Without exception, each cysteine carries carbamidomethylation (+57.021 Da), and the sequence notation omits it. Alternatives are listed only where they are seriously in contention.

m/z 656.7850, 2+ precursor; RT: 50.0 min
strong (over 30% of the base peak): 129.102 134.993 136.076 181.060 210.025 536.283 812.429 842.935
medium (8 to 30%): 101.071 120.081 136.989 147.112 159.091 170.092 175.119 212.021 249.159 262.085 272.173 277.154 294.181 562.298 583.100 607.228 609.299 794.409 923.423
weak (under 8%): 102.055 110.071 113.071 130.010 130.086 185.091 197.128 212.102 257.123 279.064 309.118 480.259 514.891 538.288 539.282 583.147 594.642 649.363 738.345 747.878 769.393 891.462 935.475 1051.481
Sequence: NM[Oxidation]QNAEEWFK (99%)
PTMs: oxidation on M2 | Monoisotopic mass: 1311.5554 Da | Taxon: Mus musculus
Explained peaks:
* 147.112 = y_1
* 294.181 = y_2
* 480.259 = y_3
* 609.299 = y_4
* 738.345 = y_5
* 923.423 = y_7
* 1051.481 = y_8
* 262.085 = b_2
* 129.102 = y_1-H2O
* 130.086 = y_1-NH3
* 277.154 = y_2-NH3
* 101.071 = Q immonium
* 102.055 = E immonium
* 120.081 = F immonium
* 159.091 = W immonium

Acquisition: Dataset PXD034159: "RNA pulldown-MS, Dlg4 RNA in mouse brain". Biological source: Mus musculus. Sample conditions: material: brain lysate; extract: RNA pulldown eluate (biotin elution). Proteolysis was carried out with trypsin. The experiment used Q Exactive HF as its mass spectrometer.